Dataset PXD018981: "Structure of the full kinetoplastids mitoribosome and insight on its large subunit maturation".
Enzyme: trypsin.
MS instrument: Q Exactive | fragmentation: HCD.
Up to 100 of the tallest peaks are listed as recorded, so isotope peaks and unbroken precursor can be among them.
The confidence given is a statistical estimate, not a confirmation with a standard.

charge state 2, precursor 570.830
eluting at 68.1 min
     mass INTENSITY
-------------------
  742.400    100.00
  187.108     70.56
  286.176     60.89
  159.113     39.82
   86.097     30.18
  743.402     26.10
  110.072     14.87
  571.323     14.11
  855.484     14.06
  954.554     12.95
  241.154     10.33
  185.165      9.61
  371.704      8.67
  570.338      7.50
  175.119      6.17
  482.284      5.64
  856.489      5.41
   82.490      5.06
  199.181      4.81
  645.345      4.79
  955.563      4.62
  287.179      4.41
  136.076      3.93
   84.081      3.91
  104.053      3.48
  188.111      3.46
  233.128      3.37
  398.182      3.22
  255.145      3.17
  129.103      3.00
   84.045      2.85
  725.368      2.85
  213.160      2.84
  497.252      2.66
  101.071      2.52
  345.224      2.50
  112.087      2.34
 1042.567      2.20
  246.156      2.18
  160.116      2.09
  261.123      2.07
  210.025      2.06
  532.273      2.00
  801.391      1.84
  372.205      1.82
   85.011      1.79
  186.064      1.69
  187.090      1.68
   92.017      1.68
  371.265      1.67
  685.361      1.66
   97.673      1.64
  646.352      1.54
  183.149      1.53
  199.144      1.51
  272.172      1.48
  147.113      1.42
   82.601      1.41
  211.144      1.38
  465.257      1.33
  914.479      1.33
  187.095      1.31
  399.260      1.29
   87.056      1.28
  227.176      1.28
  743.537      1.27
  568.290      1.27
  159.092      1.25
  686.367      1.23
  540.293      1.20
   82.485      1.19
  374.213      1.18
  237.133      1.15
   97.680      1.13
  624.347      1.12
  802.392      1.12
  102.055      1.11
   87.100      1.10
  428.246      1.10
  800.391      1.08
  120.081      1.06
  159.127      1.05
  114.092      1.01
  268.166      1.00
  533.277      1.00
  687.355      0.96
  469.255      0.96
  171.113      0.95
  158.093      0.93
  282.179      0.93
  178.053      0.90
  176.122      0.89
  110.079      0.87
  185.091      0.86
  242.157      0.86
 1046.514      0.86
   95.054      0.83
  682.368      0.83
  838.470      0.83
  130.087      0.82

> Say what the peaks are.
175.12 is y1 +R | 246.16 is y2 +A | 345.22 is y3 +V | 482.28 is y4 +H | 645.35 is y5 +Y | 742.40 is y6 +P | 371.70 is y6 2+ | 855.48 is y7 +I | 428.25 is y7 2+ | 954.55 is y8 +V | 187.11 is b2 +SV | 286.18 is b3 +V | 399.26 is b4 +I | 158.09 is y1-NH3 | 465.26 is y4-NH3 | 725.37 is y6-NH3 | 268.17 is b3-H2O | 159.11 is a2 | 371.27 is a4 | 171.11 is VA internal | 183.15 is IP-CO internal | 185.17 is VI-CO internal | 199.14 is VV internal | 211.14 is IP internal | 213.16 is VI internal | 233.13 is PY-CO internal | 237.13 is HV internal | 261.12 is PY internal | 398.18 is PYH internal | 497.25 is PYHV internal | 568.29 is PYHVA internal | 86.10 is imm L/I | 110.07 is imm H | 112.09 is imm R-NH3 | 136.08 is imm Y | 87.10 is imm L/I isotope | 160.12 is a2 isotope | 176.12 is y1 isotope | 188.11 is b2 isotope | 287.18 is b3 isotope | 372.21 is y6 2+ isotope | 646.35 is y5 isotope | 743.40 is y6 isotope | 856.49 is y7 isotope | 955.56 is y8 isotope

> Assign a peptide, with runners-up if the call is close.
SVVIPYHVAR
Match confidence: 99%